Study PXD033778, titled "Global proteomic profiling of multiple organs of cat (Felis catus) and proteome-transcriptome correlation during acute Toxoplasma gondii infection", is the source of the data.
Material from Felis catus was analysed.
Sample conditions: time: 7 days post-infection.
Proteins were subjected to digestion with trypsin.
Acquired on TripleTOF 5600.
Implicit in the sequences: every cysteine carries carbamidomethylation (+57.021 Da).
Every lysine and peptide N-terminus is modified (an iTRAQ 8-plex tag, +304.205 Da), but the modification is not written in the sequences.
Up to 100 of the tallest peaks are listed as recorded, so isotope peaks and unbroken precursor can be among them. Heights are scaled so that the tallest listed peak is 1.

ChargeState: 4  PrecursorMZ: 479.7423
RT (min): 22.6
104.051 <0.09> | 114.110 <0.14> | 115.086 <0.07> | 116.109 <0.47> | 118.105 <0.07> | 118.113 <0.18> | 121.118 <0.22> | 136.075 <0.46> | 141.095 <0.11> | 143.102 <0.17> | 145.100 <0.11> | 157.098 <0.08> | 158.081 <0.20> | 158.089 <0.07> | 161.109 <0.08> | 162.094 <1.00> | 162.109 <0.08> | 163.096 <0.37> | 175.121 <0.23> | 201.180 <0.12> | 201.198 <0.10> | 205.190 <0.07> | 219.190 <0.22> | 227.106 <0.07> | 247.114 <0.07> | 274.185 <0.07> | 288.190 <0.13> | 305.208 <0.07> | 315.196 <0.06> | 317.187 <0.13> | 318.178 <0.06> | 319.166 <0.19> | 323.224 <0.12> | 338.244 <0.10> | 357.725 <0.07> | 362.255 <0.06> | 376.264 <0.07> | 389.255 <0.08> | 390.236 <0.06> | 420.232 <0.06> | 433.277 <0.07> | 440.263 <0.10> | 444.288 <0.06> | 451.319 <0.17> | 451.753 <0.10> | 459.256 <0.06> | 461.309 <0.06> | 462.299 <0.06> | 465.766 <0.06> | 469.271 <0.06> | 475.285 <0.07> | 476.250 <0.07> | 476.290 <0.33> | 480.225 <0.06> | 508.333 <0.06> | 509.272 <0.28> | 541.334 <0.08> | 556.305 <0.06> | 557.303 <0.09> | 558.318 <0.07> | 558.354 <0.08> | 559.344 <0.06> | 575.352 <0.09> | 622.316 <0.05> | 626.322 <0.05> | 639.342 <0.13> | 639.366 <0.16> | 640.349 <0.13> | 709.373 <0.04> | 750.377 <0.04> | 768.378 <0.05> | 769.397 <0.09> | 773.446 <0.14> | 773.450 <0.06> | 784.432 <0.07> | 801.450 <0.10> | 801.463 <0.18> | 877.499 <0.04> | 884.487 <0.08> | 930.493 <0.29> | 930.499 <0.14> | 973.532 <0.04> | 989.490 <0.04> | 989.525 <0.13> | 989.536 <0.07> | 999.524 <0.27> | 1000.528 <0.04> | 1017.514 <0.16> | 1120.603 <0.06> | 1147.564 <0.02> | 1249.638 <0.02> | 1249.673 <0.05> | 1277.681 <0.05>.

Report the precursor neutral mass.
1914.940 Da [(m/z − 1.00728) × 4].

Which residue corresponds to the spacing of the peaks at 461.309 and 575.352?
The distance between the peaks is 114.043, which fits the residue mass of asparagine (N), 114.043.

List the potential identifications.
RNPEESMEYSTIR - high, 99%

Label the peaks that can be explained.
ion	m/z
imm. M	104.051
reporter	114.110
reporter	116.109
reporter	118.105
reporter	118.113
reporter	121.118
imm. Y	136.075
y1	175.121
y3	389.255
y4-NH3	459.256
b1	461.309
y4	476.290
b6++	509.272
b2-NH3	558.318
b2	575.352
y5-NH3	622.316
y5	639.342
y6-H2O	750.377
y6	768.378
a4	773.450
b4-NH3	784.432
b4	801.450
b5	930.493
a6	989.525
b6-H2O	999.524
b6-H2O isotope	1000.528
b6	1017.514

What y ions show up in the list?
y1, y3, y4, y5 and y6.

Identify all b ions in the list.
b1, b2, b4, b5 and b6.